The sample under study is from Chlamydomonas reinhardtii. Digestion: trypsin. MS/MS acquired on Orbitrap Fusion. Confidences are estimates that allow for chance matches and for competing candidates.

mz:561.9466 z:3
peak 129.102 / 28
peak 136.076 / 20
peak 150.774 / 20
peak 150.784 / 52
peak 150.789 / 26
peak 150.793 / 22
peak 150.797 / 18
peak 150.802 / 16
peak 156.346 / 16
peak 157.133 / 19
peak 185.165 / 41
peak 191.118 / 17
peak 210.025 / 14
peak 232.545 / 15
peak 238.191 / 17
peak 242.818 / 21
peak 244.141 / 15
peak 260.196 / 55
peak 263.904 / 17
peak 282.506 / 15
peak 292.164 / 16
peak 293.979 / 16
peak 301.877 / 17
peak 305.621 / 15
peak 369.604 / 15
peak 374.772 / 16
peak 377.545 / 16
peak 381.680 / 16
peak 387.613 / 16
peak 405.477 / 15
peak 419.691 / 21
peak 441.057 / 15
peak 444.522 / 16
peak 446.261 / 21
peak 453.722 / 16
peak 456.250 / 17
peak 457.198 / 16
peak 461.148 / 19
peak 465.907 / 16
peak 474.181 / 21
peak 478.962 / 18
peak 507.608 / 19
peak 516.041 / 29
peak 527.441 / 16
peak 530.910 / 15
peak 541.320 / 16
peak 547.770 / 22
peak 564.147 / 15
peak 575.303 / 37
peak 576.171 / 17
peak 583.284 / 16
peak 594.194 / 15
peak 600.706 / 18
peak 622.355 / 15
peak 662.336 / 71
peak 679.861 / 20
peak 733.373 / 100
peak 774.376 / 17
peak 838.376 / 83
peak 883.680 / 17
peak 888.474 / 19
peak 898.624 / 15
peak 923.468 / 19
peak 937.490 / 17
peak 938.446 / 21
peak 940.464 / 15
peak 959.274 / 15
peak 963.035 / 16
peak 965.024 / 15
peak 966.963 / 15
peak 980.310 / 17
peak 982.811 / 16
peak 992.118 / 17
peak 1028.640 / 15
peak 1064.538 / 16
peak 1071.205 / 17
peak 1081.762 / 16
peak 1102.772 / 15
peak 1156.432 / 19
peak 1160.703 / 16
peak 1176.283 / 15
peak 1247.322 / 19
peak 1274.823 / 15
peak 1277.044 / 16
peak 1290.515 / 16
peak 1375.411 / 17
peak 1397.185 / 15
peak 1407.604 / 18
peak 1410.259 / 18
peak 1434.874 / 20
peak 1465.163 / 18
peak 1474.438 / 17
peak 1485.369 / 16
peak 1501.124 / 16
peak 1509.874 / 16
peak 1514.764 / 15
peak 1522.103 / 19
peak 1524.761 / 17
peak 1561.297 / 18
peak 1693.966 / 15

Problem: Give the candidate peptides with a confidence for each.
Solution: KYM[+15.9949]IDNGLASEADIK
Match confidence: near certain
Could also be: nothing close

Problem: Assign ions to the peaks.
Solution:
733.37  y7
838.38  b7
662.34  y6
260.20  y2
575.30  y5
129.10  y1-H2O
419.69  b7^2+
446.26  y4
136.08  Imm-Y
1407.60  b13-NH3
774.38  b7-CH4SO
292.16  b2

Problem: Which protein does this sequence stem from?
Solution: Pyruvate dehydrogenase E1 component subunit alpha (CHLRE_02g099850v5, A0A2K3E272), residues 390 to 404.